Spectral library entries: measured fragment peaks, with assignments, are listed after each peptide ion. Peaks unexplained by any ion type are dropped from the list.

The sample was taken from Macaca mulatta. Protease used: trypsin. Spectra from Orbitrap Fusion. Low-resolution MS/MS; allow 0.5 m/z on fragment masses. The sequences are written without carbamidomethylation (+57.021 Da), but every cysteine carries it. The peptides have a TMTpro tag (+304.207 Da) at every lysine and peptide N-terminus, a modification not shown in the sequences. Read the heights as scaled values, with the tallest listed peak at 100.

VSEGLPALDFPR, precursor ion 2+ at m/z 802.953
376.3 6 a1
402.3 5 y3-NH3
404.3 29 b1
419.3 71 y3
420.3 18 y3 M+1
491.3 5 b2
534.2 4 y4
620.4 21 b3
621.4 6 b3 M+1
677.4 16 b4
678.3 4 b4 M+1
701.4 4 y6-NH3
762.4 9 a5
790.4 61 b5
791.4 22 b5 M+1
794.0 18 precursor-H2O^2
815.5 28 y7
816.4 17 y7 M+1
958.5 6 b7
985.5 28 y9
1071.6 5 b8
1114.5 5 y10
1186.6 100 b9
1187.7 75 b9 M+1
1201.6 43 y11
1202.6 35 y11 M+1
1333.7 11 b10
1334.7 5 b10 M+1
Chance of being right: 99%

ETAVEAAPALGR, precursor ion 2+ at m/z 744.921
434.3 29 b1
496.3 14 y5-NH3
513.3 37 y5
535.4 20 b2
584.3 18 y6
606.3 43 b3
655.4 68 y7
656.4 14 y7 M+1
705.4 30 b4
735.9 100 precursor-H2O^2
784.5 31 y8
834.5 74 b5
835.5 21 b5 M+1
883.6 40 y9
905.5 35 b6
954.6 32 y10
976.5 61 b7
1055.6 76 y11
1056.6 18 y11 M+1
Chance of being right: 99%

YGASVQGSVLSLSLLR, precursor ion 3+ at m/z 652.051
288.2 9 y2
401.3 23 y3
488.3 52 y4
489.2 13 y4 M+1
518.7 18 b8-H2O^2
527.8 8 b8^2
568.3 100 a3 or b9-H2O^2
577.2 27 b9^2
586.8 11 y11^2
601.4 28 y5
602.4 10 y5 M+1
624.8 7 b10-H2O^2
633.9 73 b10^2
665.5 8 b4-H2O
677.3 20 b11^2
683.4 10 b4
688.4 50 y6
689.4 23 y6 M+1
724.9 54 b12-H2O^2
733.9 9 b12^2
768.4 9 b13-H2O^2
777.4 31 b13^2
782.4 14 b5
801.5 60 y7
802.5 32 y7 M+1
824.9 30 b14-H2O^2
891.0 23 b15^2
900.5 7 y8
910.4 8 b6
1044.5 9 y10
Chance of being right: 99%

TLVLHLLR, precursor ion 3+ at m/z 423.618
269.7 32 y4^2
288.2 13 y2
326.2 23 y5^2
375.8 8 y6^2
401.3 46 y3
402.2 9 y3 M+1
406.2 4 b1
434.8 26 b5^2
491.3 12 b6^2 or a2
519.3 64 b2
538.4 88 y4
547.9 3 b7^2
590.4 3 a3
618.5 100 b3
651.5 38 y5
731.6 60 b4
750.6 2 y6
Chance of being right: 99%